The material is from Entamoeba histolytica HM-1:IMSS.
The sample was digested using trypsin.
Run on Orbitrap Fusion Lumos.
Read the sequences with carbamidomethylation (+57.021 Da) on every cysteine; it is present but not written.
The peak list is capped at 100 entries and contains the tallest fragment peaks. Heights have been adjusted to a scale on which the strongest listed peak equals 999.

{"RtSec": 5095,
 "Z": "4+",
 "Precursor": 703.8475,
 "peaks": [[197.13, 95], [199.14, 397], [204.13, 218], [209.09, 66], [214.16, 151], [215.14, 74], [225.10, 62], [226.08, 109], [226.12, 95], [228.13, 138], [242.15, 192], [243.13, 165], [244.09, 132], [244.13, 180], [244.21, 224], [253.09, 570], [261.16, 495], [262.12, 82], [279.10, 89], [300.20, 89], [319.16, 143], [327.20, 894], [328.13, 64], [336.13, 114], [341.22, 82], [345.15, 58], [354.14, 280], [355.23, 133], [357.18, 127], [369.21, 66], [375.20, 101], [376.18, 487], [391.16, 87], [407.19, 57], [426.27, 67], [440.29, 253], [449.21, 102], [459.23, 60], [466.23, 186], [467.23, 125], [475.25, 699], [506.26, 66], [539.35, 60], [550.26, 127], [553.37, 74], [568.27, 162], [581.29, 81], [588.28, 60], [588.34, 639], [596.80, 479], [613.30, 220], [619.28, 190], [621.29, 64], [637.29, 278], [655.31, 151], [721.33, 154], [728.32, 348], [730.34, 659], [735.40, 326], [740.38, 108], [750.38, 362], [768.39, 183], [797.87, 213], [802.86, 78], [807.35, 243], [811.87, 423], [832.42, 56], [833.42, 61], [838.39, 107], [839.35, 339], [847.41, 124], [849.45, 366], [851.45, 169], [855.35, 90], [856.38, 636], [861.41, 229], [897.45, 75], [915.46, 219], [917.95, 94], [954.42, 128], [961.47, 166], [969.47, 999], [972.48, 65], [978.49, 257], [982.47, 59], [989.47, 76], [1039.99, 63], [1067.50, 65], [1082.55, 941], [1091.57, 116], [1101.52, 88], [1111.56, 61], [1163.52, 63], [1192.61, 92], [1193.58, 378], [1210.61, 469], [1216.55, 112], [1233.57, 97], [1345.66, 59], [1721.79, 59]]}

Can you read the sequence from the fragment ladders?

The neutral mass calculated from the precursor m/z 703.8475 and charge 4+ is 2811.361 Da.

y series, reading in from the C-terminus, initial value water plus a proton (19.018):
y2 261.16: +242.14 = a mass that would fit E + L/I, or K + N
y3 376.18: +115.02 = D
y4 475.25: +99.07 = V
y5 588.34: +113.09 = L/I
y6 735.40: +147.06 = F
y7 849.45: +114.05 = N
y8 978.49: +129.04 = E
y9 1091.57: +113.08 = L/I
MH+ minus the last y ion: 1720.80 = an unassigned stretch

b ladder as read from the N-terminus, with a proton (1.007) as the base:
b2 253.09: +252.08 = a mass that would fit D + H
b3 354.14: +101.05 = T
b4 467.23: +113.09 = L/I
b5 568.27: +101.04 = T
b6 655.31: +87.04 = S
b7 768.39: +113.08 = L/I
b8 915.46: +147.07 = F
b9 972.48: +57.02 = G
b10 1101.52: +129.04 = E
b11 1216.55: +115.03 = D

b 1216.55 plus y 1091.57 differs from the neutral mass plus two protons by 505.26 = an unassigned stretch

These steps get as far as (252.08 Da)TLTSLFGED(505.26 Da)LENFLVD(242.14 Da), leaving the gaps open. Read L as L or I.

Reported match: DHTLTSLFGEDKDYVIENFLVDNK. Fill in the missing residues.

- DH: calculated 252.086, observed 252.08
- KDYV: calculated 505.254, observed 505.26
- NK: calculated 242.138, observed 242.14
The whole peptide comes to 2811.360 Da, against 2811.361 measured.

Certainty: 99%
Ions assigned: 261.16 (y2), 376.18 (y3), 475.25 (y4), 588.34 (y5), 735.40 (y6), 849.45 (y7), 978.49 (y8), 1091.57 (y9), 253.09 (b2), 354.14 (b3), 467.23 (b4), 568.27 (b5), 655.31 (b6), 768.39 (b7), 915.46 (b8), 972.48 (b9), 1101.52 (b10), 1216.55 (b11), 730.34 (b13++), 811.87 (b14++), 861.41 (b15++), 917.95 (b16++), 982.47 (b17++), 244.13 (y2-NH3), 832.42 (y7-NH3), 961.47 (y8-NH3), 336.13 (b3-H2O), 449.21 (b4-H2O), 550.26 (b5-H2O), 637.29 (b6-H2O), 750.38 (b7-H2O), 897.45 (b8-H2O), 721.33 (b13-H2O++), 802.86 (b14-H2O++), 225.10 (a2), 197.13 (int TL-H2O), 215.14 (int TL), 226.08 (int EN-H2O), 243.13 (int IE), 244.09 (int EN), 262.12 (int NF), 279.10 (int DY), 357.18 (int IEN), 375.20 (int NFL), 391.16 (int ENF), 407.19 (int KDY), 506.26 (int KDYV)